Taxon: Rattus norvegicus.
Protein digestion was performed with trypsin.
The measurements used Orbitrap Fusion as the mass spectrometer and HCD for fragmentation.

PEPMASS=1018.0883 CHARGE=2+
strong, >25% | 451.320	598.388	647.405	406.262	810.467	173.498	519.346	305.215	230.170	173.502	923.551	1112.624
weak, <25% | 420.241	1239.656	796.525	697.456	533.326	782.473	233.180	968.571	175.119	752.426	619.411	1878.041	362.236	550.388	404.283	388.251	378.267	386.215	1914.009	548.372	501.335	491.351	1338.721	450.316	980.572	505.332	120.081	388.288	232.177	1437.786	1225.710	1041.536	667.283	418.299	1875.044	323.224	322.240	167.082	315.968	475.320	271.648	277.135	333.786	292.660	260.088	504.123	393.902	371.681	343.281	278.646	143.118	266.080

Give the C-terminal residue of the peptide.
It is lysine (K).

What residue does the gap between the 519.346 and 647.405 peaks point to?
The distance between the peaks is 128.059, which fits the residue mass of glutamine (Q), 128.059.

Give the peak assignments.
Imm-F at 120.08; int(SGD) at 260.09; cleaved tag at 305.22; a1 at 378.27; b1 at 406.26; y1 at 451.32; a2 at 491.35; b2-H2O at 501.34; b2 at 519.35; y2 at 598.39; a3 at 619.41; b3 at 647.41; y3 at 697.46; a4 at 782.47; y4 at 796.53; b4 at 810.47; b5 at 923.55; y6 at 968.57; b6 at 980.57; y8 at 1112.62; y9 at 1225.71; b9 at 1239.66; b10 at 1338.72; b11 at 1437.79

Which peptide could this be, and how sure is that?
(+304.21)-TLQYLGSGDVVFK(+304.21) (confidence 0.99)

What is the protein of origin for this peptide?
Small ribosomal subunit protein mS25 (Mrps25, Q4QR80), residues 12 to 24.

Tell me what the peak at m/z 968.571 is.
What appears at m/z 968.571 is y6, namely the last 6 residues (GDVVFK), charge 1+.

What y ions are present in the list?
y1, y2, y3, y4, y6, y8 and y9.

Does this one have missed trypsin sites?
There are none.